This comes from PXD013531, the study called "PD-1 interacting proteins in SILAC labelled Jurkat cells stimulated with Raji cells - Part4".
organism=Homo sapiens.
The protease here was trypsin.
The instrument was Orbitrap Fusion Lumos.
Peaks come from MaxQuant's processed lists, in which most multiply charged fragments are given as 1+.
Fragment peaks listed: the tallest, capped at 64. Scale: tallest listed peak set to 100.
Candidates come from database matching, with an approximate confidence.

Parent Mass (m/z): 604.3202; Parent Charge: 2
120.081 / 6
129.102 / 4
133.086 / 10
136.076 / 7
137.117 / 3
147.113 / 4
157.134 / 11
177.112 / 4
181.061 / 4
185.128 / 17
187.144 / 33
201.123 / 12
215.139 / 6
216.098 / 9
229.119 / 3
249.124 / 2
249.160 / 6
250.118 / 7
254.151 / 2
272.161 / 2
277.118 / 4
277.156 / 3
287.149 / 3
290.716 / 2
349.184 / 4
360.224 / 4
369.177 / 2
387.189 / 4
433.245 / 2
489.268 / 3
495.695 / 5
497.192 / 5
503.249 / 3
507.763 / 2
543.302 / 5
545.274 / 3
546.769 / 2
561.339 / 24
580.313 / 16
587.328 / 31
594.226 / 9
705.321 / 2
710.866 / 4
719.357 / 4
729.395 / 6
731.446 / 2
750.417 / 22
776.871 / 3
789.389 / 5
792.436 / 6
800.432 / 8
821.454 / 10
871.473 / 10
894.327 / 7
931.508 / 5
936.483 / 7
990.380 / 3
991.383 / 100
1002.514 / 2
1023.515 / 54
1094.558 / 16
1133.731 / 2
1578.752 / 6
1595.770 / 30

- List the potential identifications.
  LASDAGIFFTR[Label:13C(6)15N(4)], probability 0.99

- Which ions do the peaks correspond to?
  120.081: immonium F, 157.134: a2, 185.128: b2, 254.151: b3-H2O, 272.161: b3, 369.177: b4-H2O, 387.189: b4, 433.245: y3, 503.249: y9-H2O^2, 580.313: y4, 750.417: y6, 821.454: y7, 936.483: y8, 1023.515: b10, 1094.558: y10

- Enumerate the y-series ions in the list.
  y3, y4, y6, y7, y8 and y10.